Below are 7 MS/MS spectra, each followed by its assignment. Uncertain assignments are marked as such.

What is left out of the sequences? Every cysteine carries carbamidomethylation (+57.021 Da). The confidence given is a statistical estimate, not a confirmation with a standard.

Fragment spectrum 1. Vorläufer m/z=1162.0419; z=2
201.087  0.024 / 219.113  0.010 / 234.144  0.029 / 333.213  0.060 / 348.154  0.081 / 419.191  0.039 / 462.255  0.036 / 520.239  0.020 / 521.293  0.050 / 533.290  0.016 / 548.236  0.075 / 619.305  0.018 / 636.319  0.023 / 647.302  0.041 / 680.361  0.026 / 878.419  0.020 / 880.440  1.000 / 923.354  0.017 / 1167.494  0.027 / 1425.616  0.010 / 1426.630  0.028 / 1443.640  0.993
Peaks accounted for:
y(2) +SK: 234.14
y(7): 880.44
b(13): 1443.64
b(13)-H2O: 1425.62
b(13)-NH3: 1426.63
Putative peptide: MASSENGTNFRFTRFVEDSK (possible, 60%) / something else (possible, 40%)

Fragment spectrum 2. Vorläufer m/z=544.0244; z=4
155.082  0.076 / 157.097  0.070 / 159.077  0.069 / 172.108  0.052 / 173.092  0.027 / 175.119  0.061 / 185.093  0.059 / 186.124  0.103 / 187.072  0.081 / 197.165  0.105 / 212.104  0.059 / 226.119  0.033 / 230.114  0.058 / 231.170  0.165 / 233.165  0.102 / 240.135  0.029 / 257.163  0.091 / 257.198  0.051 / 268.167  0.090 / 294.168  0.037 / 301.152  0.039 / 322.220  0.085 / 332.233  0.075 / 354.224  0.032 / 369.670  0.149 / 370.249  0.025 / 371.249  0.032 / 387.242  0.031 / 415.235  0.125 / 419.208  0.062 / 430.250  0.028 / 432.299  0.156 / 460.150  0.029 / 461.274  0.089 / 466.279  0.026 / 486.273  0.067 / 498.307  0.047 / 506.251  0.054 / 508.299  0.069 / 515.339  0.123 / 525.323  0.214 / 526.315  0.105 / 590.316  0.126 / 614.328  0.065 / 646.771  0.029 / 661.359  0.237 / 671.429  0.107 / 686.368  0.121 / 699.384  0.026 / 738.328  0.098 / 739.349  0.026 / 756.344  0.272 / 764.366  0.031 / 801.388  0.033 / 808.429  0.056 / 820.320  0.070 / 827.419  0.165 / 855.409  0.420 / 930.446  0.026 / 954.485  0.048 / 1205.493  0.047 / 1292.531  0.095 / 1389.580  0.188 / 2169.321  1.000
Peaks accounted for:
y(3) +YRK: 466.28
y(5) +GY: 686.37
y(6) +D: 801.39
y(7) +E: 930.45
y(9) +CD: 1205.49
y(10) +S: 1292.53
y(10)++: 646.77
y(11) +P: 1389.58
b(2) +KK: 257.20
b(6): 671.43
b(14)-NH3++: 764.37
Putative peptide: KKPGIFIPSCDEDGYYRK (probable, 90%)
Calculated monoisotopic mass: 2172.0674 Da
Error: +0.5 ppm
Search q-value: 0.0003
Taxon: Homo sapiens

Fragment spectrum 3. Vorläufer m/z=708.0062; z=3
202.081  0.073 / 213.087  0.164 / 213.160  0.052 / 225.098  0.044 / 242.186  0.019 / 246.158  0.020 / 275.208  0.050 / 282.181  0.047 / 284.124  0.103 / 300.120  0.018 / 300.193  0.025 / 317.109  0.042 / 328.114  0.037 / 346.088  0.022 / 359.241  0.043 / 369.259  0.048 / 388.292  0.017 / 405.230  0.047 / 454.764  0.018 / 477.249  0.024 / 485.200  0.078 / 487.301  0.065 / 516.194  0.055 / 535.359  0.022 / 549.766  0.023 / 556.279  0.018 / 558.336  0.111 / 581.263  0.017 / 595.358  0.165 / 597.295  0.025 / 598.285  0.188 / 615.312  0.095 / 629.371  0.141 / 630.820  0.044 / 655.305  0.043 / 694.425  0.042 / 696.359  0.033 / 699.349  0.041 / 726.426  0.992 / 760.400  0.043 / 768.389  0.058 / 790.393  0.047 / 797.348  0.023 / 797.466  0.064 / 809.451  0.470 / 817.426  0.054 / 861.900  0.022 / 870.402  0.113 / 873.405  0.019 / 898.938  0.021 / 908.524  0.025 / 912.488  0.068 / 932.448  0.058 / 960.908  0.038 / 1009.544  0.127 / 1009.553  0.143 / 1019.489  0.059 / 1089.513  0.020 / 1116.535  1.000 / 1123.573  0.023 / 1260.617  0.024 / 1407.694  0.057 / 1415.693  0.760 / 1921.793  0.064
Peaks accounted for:
y(2) +AR: 246.16
y(3) +L: 359.24
y(4) +Q: 487.30
y(5) +A: 558.34
y(6) +A: 629.37
y(7) +P: 726.43
y(8) +A: 797.47
y(9) +D: 912.49
y(10) +P: 1009.54
b(2) +NS: 202.08
b(3) +D: 317.11
b(5) +PA: 485.20
b(6) +L: 598.29
b(7) +G: 655.31
b(8) +L: 768.39
b(6)-NH3: 581.26
internal PAL: 282.18
internal DPA: 284.12
internal SDP: 300.12
internal DDP: 328.11
internal DDD: 346.09
Putative peptide: NSDPALGLDDDPDAPAAQLAR (confident, 99%)
Calculated monoisotopic mass: 2120.9974 Da
Error: -0.3 ppm
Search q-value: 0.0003
Taxon: Homo sapiens

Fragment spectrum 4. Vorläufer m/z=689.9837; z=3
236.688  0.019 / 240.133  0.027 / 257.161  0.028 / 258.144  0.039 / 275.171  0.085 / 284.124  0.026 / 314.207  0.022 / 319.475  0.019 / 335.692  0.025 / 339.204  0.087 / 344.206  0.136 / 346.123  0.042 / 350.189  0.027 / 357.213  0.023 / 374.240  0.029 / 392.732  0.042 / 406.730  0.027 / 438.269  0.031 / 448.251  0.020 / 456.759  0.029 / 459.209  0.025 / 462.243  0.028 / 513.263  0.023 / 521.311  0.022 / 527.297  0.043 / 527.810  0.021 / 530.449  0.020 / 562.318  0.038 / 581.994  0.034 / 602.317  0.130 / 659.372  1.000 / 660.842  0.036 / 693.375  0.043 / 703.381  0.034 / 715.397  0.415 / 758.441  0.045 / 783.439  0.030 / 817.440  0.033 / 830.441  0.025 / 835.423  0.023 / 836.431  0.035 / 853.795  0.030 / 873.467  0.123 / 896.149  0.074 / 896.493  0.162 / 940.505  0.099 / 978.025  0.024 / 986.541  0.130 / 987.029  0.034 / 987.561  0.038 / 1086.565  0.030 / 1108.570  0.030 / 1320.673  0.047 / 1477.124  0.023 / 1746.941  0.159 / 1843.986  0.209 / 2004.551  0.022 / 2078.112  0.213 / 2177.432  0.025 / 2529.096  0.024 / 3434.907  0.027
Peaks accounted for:
y(7): 659.37
b(3) +CQG: 346.12
b(4) +L: 459.21
internal TALA: 357.21
Putative peptide: CQGLMSEECGRTTALAAGR (possible, 60%) / something else (possible, 40%)

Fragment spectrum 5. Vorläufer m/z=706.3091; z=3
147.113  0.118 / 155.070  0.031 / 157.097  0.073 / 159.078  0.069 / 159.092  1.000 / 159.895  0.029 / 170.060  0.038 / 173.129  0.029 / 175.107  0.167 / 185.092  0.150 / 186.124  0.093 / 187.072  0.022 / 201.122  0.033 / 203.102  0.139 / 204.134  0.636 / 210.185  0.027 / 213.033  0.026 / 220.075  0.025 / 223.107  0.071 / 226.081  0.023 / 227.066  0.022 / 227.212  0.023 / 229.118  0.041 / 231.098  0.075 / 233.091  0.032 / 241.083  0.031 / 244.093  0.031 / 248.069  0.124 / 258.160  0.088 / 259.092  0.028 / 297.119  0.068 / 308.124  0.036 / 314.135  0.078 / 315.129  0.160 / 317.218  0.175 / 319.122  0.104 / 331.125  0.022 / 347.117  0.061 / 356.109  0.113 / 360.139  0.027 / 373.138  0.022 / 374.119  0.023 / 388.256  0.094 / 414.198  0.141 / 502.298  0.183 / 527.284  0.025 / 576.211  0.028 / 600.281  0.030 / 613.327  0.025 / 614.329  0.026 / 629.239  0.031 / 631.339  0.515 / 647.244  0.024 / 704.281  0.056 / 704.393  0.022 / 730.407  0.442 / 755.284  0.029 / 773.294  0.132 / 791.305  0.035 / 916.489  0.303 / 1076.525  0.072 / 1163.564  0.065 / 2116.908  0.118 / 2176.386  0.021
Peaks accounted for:
y(1) +K: 147.11
y(2) +G: 204.13
y(3) +I: 317.22
y(4) +A: 388.26
y(5) +N: 502.30
y(6) +E: 631.34
y(7) +V: 730.41
y(8) +W: 916.49
y(9) +C: 1076.53
y(10) +S: 1163.56
b(2) +TT: 203.10
b(5) +EED: 576.21
b(6) +A: 647.24
b(7) +G: 704.28
b(8) +S: 791.31
y(2)-H2O: 186.12
y(6)-H2O: 613.33
b(2)-H2O: 185.09
b(3)-H2O: 314.14
b(6)-H2O: 629.24
b(8)-H2O: 773.29
a(2): 175.11
precursor: 2116.91
internal DA-CO: 159.08
internal DA: 187.07
internal VE-CO: 201.12
internal SC-CO: 220.08
internal EN-H2O: 226.08
internal VE: 229.12
internal TE: 231.10
internal EE-H2O: 241.08
internal EN: 244.09
internal SC: 248.07
internal EE: 259.09
internal ENA-H2O: 297.12
internal GSY: 308.12
internal ENA: 315.13
internal CW-CO: 319.12
internal DAGS: 331.13
internal CW: 347.12
internal EED-H2O: 356.11
internal TEE: 360.14
internal EDAG: 373.14
internal EED: 374.12
internal VENA: 414.20
immonium W: 159.09
Putative peptide: TTEEDAGSYSCWVENAIGK (confident, 99%)
Calculated monoisotopic mass: 2115.9055 Da
Error: -0.0 ppm
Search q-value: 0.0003
Taxon: Homo sapiens

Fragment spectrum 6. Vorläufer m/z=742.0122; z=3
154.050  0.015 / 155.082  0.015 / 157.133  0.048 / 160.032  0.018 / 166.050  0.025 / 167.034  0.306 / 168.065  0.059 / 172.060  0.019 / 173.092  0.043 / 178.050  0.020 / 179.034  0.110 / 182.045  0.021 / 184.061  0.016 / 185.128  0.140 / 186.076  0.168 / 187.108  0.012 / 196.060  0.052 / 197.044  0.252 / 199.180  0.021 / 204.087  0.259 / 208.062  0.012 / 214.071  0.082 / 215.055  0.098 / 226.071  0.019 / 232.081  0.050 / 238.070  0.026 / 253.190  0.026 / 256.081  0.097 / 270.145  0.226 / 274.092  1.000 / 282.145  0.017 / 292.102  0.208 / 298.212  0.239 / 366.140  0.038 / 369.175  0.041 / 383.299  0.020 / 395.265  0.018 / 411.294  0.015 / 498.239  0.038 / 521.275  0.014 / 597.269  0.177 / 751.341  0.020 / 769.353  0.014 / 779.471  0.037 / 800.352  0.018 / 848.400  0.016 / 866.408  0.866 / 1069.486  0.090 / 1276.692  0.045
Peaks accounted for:
y(15)++: 866.41
b(1) +[Acetyl]-E: 172.06
y(2)-NH3: 187.11
Putative peptide: [Acetyl]-EYTGSKYIGEYVDGRMEGK (possible, 55%) / something else (possible, 45%)

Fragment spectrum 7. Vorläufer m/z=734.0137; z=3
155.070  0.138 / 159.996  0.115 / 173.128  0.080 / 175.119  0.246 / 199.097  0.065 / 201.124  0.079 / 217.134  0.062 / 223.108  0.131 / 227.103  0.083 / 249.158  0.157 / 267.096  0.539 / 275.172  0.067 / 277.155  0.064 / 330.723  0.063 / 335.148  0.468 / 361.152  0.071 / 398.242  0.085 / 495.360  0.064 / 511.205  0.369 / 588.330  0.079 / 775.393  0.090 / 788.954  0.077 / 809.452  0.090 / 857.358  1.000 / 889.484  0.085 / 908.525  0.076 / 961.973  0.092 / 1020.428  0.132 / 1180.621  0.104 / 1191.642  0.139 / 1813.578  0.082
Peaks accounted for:
y(1) +R: 175.12
y(2) +C: 335.15
y(6): 857.36
y(7) +Y: 1020.43
b(5): 588.33
b(8) +LTS: 889.48
b(10) +YQ: 1180.62
Putative peptide: RGNIFLTSYQYPFYDCR (probable, 90%)
Calculated monoisotopic mass: 2199.0208 Da
Error: -0.7 ppm
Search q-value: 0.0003
Taxon: Homo sapiens

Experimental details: The biological material was derived from Homo sapiens. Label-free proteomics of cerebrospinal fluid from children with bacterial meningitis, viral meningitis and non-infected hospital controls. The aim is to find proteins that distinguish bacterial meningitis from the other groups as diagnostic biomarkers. The proteins were cleaved with trypsin. Spectra were acquired on Q Exactive. Peaks come from MaxQuant's processed lists, in which most multiply charged fragments are given as 1+.